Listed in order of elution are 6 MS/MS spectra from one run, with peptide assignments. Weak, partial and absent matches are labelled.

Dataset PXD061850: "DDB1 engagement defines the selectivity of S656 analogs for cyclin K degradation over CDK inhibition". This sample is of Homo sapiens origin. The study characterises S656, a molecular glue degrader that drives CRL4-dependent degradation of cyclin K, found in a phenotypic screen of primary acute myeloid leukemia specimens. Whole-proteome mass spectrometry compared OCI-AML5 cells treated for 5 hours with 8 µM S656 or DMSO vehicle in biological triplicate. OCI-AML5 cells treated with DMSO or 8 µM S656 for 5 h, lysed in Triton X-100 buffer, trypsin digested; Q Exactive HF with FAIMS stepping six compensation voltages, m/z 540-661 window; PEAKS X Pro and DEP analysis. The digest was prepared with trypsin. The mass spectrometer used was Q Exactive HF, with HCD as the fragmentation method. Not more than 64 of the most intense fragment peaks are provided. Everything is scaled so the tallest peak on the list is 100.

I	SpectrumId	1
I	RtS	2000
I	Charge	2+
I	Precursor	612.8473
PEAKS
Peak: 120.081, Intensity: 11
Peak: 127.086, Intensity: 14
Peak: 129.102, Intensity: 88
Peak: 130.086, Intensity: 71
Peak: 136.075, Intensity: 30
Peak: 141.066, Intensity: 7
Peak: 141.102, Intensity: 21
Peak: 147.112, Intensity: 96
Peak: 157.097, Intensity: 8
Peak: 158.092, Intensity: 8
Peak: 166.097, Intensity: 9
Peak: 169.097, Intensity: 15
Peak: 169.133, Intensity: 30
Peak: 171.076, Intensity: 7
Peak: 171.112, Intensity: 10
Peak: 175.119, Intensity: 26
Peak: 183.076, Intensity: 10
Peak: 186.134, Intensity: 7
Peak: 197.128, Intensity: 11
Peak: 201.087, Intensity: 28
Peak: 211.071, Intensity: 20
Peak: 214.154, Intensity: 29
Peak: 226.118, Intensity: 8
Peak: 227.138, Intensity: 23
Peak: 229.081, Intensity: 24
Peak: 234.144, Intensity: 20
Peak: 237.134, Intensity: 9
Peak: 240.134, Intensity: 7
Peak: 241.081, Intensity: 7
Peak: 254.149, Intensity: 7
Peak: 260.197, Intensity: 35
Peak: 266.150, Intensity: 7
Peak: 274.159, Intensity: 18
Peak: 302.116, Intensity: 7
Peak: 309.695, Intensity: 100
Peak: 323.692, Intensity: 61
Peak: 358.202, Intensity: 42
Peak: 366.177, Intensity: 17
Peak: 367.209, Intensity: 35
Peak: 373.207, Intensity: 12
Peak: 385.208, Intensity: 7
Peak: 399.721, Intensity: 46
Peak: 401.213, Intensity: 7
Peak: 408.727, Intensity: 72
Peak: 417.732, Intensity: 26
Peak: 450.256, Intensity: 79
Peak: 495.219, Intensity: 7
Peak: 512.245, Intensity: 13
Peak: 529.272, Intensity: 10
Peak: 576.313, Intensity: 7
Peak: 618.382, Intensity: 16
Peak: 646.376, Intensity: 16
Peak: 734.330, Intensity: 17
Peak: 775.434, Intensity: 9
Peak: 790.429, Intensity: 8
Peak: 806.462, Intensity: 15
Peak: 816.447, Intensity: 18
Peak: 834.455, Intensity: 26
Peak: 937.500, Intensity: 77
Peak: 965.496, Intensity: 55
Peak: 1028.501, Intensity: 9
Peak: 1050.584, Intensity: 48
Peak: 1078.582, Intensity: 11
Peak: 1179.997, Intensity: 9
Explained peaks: y(1)-H2O = 129.102; y(1)-NH3 = 130.086; y(1) = 147.112; int PV-CO = 169.133; int PV = 197.128; y(2) = 260.197; b(5) 2+ = 323.692; b(6)-H2O 2+ = 358.202; b(6) 2+ = 367.209; int PVST = 385.208; b(7)-H2O 2+ = 408.727; b(7) 2+ = 417.732; b(3) = 450.256; a(5) = 618.382; b(5) = 646.376; y(7) = 775.434; a(7) = 806.462; b(7)-H2O = 816.447; b(7) = 834.455; a(8) = 937.500; b(8) = 965.496; y(9)-H2O = 1050.584; b(9) = 1078.582
Putative IDs:
#1 RVH[Carbamidomethyl]PVSTMIK, 0.55
#2 [Carbamidomethyl]-RVHPVSTMIK, 0.15

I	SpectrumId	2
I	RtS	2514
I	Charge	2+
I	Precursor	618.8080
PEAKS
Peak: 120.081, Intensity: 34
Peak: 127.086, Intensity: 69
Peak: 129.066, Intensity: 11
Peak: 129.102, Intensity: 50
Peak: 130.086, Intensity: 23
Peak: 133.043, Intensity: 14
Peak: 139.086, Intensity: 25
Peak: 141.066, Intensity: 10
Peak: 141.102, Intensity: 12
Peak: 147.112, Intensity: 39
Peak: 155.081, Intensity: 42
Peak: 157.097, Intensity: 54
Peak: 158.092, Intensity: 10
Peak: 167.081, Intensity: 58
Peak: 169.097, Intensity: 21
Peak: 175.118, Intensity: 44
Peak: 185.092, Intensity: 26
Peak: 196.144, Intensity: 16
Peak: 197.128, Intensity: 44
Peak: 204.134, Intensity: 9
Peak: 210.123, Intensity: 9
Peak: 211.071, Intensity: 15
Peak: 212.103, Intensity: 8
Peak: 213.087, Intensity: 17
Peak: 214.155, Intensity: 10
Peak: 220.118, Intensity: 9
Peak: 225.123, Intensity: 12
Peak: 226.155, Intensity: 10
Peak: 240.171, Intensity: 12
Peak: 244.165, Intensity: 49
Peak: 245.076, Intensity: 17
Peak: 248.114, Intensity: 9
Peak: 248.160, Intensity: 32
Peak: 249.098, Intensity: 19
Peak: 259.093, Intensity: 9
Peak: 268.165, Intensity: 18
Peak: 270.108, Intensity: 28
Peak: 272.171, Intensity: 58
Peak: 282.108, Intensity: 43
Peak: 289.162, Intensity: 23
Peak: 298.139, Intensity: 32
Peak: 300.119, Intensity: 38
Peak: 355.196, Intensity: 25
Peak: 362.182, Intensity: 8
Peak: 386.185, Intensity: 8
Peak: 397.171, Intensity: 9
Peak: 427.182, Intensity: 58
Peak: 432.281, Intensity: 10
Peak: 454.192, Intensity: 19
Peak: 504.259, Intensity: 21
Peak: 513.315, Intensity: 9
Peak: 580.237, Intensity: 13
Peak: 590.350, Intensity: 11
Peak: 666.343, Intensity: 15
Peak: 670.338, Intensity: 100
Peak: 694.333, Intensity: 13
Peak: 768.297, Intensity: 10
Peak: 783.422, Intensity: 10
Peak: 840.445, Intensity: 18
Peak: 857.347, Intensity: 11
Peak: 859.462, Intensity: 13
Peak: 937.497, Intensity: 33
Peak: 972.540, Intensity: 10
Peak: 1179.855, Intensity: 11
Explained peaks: y(1)-H2O = 129.102; y(1)-NH3 = 130.086; y(1) = 147.112; a(2) = 157.097; b(2)-H2O = 167.081; b(2) = 185.092; y(2)-H2O = 226.155; y(2) = 244.165; int PGL = 268.165; int DPG = 270.108; b(3)-H2O = 282.108; int PAE = 298.139; b(3) = 300.119; y(3)-H2O = 355.196; b(4) = 397.171; int PAEE = 427.182; b(5) = 454.192; y(6) = 670.338; y(7) = 783.422; y(8) = 840.445; y(9) = 937.497
Putative IDs:
#1 [Delta:H(2)C(2)]-ASDPGLPAEEPK, 0.90
Mods: an acetaldehyde adduct on the N-terminus; Source protein: Multifunctional protein CAD (CAD, P27708); Protein's organism: Homo sapiens; Order not fixed by the main ion series: A1-S2, P7-E10

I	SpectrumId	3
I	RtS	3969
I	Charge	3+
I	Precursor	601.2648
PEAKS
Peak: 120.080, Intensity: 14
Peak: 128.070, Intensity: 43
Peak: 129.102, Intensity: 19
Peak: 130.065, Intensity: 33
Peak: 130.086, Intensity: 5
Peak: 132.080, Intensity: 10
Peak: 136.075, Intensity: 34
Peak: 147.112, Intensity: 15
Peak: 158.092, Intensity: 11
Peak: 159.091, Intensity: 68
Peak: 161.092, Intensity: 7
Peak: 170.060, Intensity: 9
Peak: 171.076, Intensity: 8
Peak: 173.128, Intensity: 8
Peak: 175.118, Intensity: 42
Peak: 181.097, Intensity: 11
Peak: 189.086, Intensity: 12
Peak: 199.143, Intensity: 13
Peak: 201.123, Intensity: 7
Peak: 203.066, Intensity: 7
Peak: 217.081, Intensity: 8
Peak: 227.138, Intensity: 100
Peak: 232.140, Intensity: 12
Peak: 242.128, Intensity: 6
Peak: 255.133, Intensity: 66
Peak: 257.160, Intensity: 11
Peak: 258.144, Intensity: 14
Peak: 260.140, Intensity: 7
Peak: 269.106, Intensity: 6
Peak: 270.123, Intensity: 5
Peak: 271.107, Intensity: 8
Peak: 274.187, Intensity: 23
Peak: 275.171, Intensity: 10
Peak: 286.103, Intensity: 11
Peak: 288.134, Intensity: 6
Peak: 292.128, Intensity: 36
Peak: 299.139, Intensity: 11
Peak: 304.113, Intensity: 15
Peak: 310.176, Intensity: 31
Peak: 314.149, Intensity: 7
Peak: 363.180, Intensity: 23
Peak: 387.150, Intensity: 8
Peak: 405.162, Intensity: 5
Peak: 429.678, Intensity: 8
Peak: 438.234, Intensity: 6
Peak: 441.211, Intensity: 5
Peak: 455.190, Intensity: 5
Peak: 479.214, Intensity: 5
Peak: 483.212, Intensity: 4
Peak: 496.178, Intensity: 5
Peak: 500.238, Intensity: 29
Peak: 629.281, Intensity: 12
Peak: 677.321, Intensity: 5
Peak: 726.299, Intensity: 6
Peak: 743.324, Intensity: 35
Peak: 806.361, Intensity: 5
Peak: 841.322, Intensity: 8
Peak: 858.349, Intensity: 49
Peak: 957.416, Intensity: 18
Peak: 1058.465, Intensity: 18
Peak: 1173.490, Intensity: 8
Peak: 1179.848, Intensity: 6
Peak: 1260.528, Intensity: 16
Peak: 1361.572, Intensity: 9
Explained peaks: y(1)-NH3 = 158.092; immonium W = 159.091; int TS-CO = 161.092; int TS-H2O = 171.076; int TV-CO = 173.128; y(1) = 175.118; int TS = 189.086; int TV = 201.123; int SD = 203.066; int DT = 217.081; a(2) = 227.138; y(2) = 232.140; b(2) = 255.133; int WT-CO = 260.140; int HM = 269.106; int WT-H2O = 270.123; int TSD-H2O = 286.103; int WT = 288.134; int TSD = 304.113; y(3) = 363.180; int TSDT = 405.162; y(7) 2+ = 429.678; b(3) = 441.211; y(8) 2+ = 479.214; y(4)-NH3 = 483.212; int DNEH = 496.178; y(4) = 500.238; y(6) = 743.324; y(7)-NH3 = 841.322; y(7) = 858.349; y(8) = 957.416; y(9) = 1058.465; y(11) = 1260.528; y(12) = 1361.572
Putative IDs:
#1 [Delta:H(2)C(2)]-VEWTSDTVDNEHMGR, 0.85
Mods: an acetaldehyde adduct on the N-terminus; Source protein: E3 ubiquitin-protein ligase PPP1R11 (PPP1R11, O60927); Protein's organism: Homo sapiens; Order not fixed by the main ion series: V1-E2, S5-D6, N10-E11

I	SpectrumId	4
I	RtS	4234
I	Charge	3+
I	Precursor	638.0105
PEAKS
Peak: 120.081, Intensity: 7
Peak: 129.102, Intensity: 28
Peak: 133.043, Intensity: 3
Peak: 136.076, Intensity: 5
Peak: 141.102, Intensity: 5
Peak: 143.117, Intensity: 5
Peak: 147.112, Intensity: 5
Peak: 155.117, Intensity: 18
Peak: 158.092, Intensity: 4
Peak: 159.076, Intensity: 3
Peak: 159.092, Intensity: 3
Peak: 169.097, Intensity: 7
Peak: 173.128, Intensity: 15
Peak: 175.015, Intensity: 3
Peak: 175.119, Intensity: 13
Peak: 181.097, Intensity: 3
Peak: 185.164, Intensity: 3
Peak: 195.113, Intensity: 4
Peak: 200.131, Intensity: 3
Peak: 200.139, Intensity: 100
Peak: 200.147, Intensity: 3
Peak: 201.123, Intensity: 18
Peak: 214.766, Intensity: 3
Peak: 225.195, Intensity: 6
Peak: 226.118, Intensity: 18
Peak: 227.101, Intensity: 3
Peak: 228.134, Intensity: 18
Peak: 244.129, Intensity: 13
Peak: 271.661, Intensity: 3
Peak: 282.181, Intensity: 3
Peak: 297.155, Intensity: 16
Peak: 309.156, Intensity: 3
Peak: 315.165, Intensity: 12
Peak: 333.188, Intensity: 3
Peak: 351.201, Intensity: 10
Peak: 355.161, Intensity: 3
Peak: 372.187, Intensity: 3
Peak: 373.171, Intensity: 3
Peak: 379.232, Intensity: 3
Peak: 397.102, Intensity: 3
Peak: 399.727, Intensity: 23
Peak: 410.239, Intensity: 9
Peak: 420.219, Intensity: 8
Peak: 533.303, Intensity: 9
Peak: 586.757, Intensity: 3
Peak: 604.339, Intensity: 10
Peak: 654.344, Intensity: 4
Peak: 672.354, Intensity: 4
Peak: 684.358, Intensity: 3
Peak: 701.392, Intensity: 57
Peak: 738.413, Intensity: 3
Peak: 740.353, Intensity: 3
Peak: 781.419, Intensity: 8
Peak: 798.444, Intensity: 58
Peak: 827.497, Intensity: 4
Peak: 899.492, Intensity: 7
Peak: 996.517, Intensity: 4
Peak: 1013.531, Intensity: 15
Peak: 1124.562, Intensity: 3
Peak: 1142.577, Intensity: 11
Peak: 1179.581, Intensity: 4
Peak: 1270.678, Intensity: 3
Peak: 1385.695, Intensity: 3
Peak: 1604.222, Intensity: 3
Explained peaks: int PA-CO = 141.102; y(1)-NH3 = 158.092; int GT = 159.076; int PA = 169.097; int LS-CO = 173.128; y(1) = 175.119; int PP = 195.113; a(2) = 200.139; int LS = 201.123; b(2) = 228.134; int DK = 244.129; int PAL = 282.181; b(3)-H2O = 297.155; b(3) = 315.165; y(3) = 333.188; y(7) 2+ = 351.201; int DKE-H2O = 355.161; int KEN = 372.187; int DKE = 373.171; int PPAL = 379.232; y(8) 2+ = 399.727; b(4)-H2O = 410.239; y(4) = 420.219; y(5) = 533.303; y(6) = 604.339; y(7) = 701.392; y(8)-NH3 = 781.419; y(8) = 798.444; b(9) = 1013.531; y(11)-H2O = 1124.562; y(11) = 1142.577; y(12) = 1270.678; y(13) = 1385.695
Putative IDs:
#1 [Carbamidomethyl]-GLSLVDKENTPPALSGTR, 0.75

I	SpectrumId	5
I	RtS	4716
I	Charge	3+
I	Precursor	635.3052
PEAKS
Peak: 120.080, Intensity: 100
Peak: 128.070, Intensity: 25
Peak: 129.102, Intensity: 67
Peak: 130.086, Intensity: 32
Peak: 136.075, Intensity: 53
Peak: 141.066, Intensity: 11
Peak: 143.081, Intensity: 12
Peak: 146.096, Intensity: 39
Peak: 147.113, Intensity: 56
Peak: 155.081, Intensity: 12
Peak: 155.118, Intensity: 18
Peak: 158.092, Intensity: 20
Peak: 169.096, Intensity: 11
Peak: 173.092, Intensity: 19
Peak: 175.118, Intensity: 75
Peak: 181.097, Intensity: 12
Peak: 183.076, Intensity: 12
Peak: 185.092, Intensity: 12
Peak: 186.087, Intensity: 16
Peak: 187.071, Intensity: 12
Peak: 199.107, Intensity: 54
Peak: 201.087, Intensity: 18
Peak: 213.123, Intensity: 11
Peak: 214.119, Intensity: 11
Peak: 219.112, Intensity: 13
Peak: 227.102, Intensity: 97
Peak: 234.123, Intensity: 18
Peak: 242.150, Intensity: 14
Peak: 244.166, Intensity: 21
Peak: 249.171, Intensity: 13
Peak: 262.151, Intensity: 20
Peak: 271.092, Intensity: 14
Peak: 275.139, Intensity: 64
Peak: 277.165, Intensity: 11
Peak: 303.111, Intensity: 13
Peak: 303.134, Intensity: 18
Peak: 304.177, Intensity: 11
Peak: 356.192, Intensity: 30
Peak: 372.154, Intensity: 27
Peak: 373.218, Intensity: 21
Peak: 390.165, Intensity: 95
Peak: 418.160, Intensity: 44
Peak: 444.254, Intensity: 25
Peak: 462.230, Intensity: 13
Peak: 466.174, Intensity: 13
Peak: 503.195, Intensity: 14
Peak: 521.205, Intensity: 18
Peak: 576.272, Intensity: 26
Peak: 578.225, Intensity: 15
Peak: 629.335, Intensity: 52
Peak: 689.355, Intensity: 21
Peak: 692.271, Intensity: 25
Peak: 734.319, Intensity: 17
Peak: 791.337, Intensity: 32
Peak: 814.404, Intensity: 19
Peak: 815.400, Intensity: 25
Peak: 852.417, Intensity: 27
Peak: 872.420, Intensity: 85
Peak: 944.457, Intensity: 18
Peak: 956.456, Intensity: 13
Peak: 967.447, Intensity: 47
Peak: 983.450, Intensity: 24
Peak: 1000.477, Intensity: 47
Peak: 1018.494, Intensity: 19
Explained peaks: a(1) = 128.070; immonium Y = 136.075; y(1)-NH3 = 158.092; int AP = 169.096; y(1) = 175.118; int QG = 186.087; int GE = 187.071; a(2) = 199.107; y(4)-NH3 2+ = 214.119; b(2) = 227.102; int LQ = 242.150; int MGN = 303.111; y(3)-NH3 = 356.192; b(3)-H2O = 372.154; y(3) = 373.218; b(3) = 390.165; y(4) = 444.254; int YMGN = 466.174; b(4)-H2O = 503.195; b(4) = 521.205; b(5) = 578.225; y(6) = 629.335; b(6) = 692.271; b(7) = 791.337; y(8) = 815.400; y(9) = 872.420; y(10)-NH3 = 983.450; y(10) = 1000.477
Putative IDs:
#1 [Delta:H(2)C(2)]-EAYMGNVLQGGEGQAPTR, 0.80

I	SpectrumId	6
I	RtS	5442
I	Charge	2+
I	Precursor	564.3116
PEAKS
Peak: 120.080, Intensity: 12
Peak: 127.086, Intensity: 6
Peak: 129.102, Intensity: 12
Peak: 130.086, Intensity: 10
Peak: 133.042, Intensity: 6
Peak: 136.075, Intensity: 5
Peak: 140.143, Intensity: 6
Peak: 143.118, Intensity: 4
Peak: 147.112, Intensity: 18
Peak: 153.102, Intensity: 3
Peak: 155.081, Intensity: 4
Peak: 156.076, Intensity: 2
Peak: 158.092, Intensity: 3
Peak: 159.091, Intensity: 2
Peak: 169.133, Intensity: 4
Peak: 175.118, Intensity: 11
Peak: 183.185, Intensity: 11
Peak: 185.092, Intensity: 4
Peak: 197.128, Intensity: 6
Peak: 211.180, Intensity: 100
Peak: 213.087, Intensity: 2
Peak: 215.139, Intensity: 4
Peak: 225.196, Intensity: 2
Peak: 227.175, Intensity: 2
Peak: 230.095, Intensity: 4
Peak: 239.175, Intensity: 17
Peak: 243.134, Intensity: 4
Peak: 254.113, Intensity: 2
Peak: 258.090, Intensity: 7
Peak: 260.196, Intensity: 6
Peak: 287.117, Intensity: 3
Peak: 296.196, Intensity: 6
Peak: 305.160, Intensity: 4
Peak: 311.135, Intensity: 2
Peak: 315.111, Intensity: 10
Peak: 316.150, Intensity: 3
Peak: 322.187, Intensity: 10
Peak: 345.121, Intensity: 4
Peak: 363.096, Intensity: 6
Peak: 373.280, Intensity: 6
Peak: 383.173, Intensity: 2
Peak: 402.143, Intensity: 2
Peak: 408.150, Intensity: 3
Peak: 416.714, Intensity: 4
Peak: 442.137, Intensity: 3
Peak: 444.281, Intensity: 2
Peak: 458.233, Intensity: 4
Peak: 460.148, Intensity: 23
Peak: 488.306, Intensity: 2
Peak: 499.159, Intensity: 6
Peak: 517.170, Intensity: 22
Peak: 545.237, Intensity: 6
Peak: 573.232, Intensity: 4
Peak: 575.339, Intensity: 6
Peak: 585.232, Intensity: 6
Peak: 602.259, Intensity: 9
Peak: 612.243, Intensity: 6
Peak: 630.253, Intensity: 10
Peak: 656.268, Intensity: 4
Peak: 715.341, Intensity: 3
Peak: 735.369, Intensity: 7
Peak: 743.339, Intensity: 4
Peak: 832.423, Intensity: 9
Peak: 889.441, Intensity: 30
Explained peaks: int GP-CO = 127.086; y(1)-H2O = 129.102; y(1)-NH3 = 130.086; immonium C(cam) = 133.042; y(1) = 147.112; int GP = 155.081; a(2) = 211.180; int IL = 227.175; int PC[Carbamidomethyl]-CO = 230.095; b(2) = 239.175; int PC[Carbamidomethyl] = 258.090; y(2) = 260.196; b(3) = 296.196; int GPC[Carbamidomethyl] = 315.111; int SDI = 316.150; int PC[Carbamidomethyl]S = 345.121; int C[Carbamidomethyl]SD = 363.096; y(3) = 373.280; int GPC[Carbamidomethyl]S = 402.143; y(7) 2+ = 416.714; int PC[Carbamidomethyl]SD = 460.148; y(4) = 488.306; int PC[Carbamidomethyl]SDI = 573.232; y(5) = 575.339; y(6) = 735.369; y(7) = 832.423; y(8) = 889.441
Putative IDs:
#1 [Delta:H(2)C(2)]-VLGPC[Carbamidomethyl]SDILK, 0.85
Mods: an acetaldehyde adduct on the N-terminus and carbamidomethylation on C5; Source protein: cAMP-dependent protein kinase type I-alpha regulatory subunit (PRKAR1A, P10644); Protein's organism: Homo sapiens; Order not fixed by the main ion series: V1-L2